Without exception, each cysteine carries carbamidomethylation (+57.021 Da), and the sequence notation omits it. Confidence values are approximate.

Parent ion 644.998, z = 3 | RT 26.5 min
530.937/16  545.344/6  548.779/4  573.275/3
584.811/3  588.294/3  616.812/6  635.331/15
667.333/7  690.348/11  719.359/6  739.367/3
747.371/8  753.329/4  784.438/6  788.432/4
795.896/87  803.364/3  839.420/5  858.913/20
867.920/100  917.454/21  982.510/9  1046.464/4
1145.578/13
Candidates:
1. VVGSPGGPHYGHQDLISGR | high
Modifications: none
Molecular formula: C84H129N27O26
Calculated mass: 1931.9602 Da
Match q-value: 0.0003
Precursor neutral mass: 1931.972 Da
Order taken from the database: P8-H9, G11-H12, Q13-D14, L15-R19
Peaks accounted for: 545.344: y5 | 573.275: b12^2+ | 690.348: y12^2+ | 747.371: y14^2+ | 788.432: y7 | 795.896: y15^2+ | 839.420: y16^2+ | 858.913: y17-H2O^2+ | 867.920: y17^2+ | 917.454: y18^2+ | 982.510: y9 | 1145.578: y10

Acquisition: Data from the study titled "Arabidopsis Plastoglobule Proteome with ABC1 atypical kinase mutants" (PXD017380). Species sampled: Arabidopsis thaliana. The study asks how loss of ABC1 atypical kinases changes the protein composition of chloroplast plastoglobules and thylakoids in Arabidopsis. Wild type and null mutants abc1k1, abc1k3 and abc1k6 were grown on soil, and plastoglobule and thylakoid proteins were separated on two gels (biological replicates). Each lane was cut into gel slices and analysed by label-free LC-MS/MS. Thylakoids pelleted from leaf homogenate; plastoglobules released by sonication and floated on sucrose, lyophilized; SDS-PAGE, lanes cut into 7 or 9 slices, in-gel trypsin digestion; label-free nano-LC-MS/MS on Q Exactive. Conditions of this sample: strain: Col-0; time: 2.5 weeks growth; medium: soil, 16 hour photoperiod. Proteins were subjected to digestion with trypsin. The instrument in this experiment was Q Exactive.